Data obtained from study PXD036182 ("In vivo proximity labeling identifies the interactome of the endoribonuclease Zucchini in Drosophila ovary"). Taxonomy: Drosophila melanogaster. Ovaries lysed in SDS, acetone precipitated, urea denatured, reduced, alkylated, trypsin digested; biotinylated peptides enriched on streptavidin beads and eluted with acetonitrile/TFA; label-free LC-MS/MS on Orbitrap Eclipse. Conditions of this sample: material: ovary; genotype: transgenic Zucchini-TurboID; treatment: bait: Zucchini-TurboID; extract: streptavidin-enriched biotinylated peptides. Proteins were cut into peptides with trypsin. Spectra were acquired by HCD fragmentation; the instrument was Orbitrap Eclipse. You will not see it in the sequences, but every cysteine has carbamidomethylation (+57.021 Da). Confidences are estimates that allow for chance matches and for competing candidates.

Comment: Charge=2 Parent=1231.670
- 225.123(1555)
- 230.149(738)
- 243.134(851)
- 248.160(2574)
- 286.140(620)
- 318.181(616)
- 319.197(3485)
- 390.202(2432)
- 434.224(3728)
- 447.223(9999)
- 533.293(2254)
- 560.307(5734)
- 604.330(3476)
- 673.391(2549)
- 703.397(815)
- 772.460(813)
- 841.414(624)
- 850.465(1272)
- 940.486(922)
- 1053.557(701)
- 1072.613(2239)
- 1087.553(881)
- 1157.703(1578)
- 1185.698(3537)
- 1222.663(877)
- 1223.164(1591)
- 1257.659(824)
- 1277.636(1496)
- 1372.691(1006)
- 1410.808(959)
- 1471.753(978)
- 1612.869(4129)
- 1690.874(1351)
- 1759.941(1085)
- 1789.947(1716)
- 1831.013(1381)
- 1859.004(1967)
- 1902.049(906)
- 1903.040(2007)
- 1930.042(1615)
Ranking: {"(+42.01)-SLFGLIVSGRLPQSDFVAVDATK": 0.99}
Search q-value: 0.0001
Protein: Protein OPI10 homolog (CG13926, Q9W0C7)
Protein positions: 2-24
Species: Drosophila melanogaster
Observed mass: 2461.325 Da
Residues whose order the peaks leave open: S1-L2, S8-R10, P12-Q13, S14-D15, T22-K23
Peak labels: {"225.123": "b2-H2O", "230.149": "y2-H2O", "243.134": "b2", "248.160": "y2", "286.140": "internal AVD", "318.181": "internal LFG", "319.197": "y3", "390.202": "b3", "434.224": "y4", "447.223": "b4", "533.293": "y5", "560.307": "b5", "604.330": "y6", "673.391": "b6", "703.397": "y7", "772.460": "b7", "850.465": "y8", "1072.613": "b10", "1157.703": "a11", "1185.698": "b11", "1222.663": "precursor-H2O²⁺", "1223.164": "precursor-NH3²⁺", "1277.636": "y12", "1410.808": "b13", "1612.869": "b15", "1690.874": "y16", "1759.941": "b16", "1789.947": "y17", "1831.013": "a17", "1859.004": "b17", "1902.049": "a18", "1903.040": "y18", "1930.042": "b18"}